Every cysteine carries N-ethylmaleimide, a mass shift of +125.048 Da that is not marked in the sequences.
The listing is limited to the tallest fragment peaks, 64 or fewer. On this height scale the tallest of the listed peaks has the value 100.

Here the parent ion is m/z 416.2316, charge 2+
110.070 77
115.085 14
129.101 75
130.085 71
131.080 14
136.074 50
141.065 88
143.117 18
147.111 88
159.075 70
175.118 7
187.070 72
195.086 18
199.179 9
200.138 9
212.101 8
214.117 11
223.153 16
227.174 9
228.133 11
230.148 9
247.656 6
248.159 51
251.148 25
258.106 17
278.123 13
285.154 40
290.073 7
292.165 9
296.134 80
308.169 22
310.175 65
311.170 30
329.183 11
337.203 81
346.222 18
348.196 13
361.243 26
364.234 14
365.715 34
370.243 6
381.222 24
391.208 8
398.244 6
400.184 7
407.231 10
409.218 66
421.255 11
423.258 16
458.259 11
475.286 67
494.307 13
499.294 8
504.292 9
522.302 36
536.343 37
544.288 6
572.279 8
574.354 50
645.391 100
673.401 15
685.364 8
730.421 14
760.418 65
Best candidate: ADAVNLTK 99%
Formula: C35H62N10O13
Monoisotopic mass: 830.4498 Da
Mass error: -1.4 ppm
Share of listed intensity explained: 45%
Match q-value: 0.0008
Measured neutral mass: 830.449 Da
Fragment annotation: 129.101 (y1-H2O), 130.085 (y1-NH3), 147.111 (y1), 159.075 (a2), 187.070 (b2), 230.148 (y2-H2O), 248.159 (y2), 258.106 (b3), 285.154 (internal AVN), 311.170 (internal NLT-H2O), 329.183 (internal NLT), 361.243 (y3), 400.184 (internal DAVN), 407.231 (p-H2O 2+), 458.259 (y4-NH3), 475.286 (y4), 574.354 (y5), 645.391 (y6), 760.418 (y7)

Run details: The study covers Yarrowia lipolytica and Rhodotorula toruloides. Recorded for this sample: strain: IFO0880; material: cells; method: label-free data-dependent acquisition, Orbitrap Fusion Lumos. Peptides were generated by digestion with trypsin. The peptide ions were fragmented by HCD.